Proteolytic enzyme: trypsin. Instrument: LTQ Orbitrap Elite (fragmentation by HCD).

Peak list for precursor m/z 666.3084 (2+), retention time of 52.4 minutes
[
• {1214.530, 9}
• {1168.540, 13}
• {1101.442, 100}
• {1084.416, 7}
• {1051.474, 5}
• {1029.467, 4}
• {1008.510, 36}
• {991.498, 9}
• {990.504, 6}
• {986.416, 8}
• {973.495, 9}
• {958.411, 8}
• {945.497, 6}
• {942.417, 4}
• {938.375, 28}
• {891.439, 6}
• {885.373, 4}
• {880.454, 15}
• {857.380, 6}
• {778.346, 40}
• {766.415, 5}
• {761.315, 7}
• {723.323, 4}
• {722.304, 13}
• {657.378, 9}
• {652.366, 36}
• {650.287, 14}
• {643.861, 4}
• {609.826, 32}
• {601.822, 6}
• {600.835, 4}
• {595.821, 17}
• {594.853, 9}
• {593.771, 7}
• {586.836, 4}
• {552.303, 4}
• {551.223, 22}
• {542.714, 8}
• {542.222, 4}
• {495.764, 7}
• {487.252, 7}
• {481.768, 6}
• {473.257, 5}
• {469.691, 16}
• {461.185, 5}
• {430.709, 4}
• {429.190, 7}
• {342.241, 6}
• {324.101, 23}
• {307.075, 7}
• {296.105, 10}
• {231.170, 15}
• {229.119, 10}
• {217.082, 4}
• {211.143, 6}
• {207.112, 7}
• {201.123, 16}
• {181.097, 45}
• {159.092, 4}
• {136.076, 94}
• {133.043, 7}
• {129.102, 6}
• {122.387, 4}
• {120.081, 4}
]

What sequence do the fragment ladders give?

The precursor at m/z 666.3084, charge 2+, has a neutral mass of 1330.602 Da.

From a start of water plus a proton (19.018), the y ions read from the C-terminal end:
y2 231.170: +212.152 = a gap that could be L/I + V
y ion 766.415: +535.245 = a stretch of undetermined residues
y ion 880.454: +114.039 = N
y ion 1008.510: +128.056 = Q
y ion 1168.540: +160.030 = C(+57.02)
Between the last y ion and the whole peptide (MH+): 163.07 = Y

b series (read from the N-terminus; start 1.007, a proton):
b2 324.101: +323.094 = a gap that could be C(+57.02) + Y
b ion 722.304: +398.203 = a stretch of undetermined residues
b ion 885.373: +163.069 = Y
b ion 986.416: +101.043 = T
b ion 1101.442: +115.026 = D
b ion 1214.530: +113.088 = L/I
Last b ion to MH+ minus water: 99.07 = V

Between the cleavages of b 722.304 and y 766.415, by the precursor mass: 156.10 = R

The assignment is YC(cam)QNRYTDLV, and calculation gives its mass as 1330.598 Da. Caveat: nothing in these steps tells L from I.

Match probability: 0.99
Fragment annotation: b8 at 1101.442 | immonium Y at 136.076 | y8 at 1008.510 | b2 at 324.101 | b8²⁺ at 551.223 | internal-DL-CO at 201.123 | y2 at 231.170 | y7 at 880.454 | b5 at 722.304 | y9 at 1168.540 | internal-DL at 229.119 | a2 at 296.105 | b9 at 1214.530 | b7 at 986.416 | b8-NH3²⁺ at 542.714 | b8-NH3 at 1084.416 | immonium C(cam) at 133.043 | y8-H2O at 990.504 | y6 at 766.415 | b8-H2O²⁺ at 542.222 | b6 at 885.373 | internal-TD at 217.082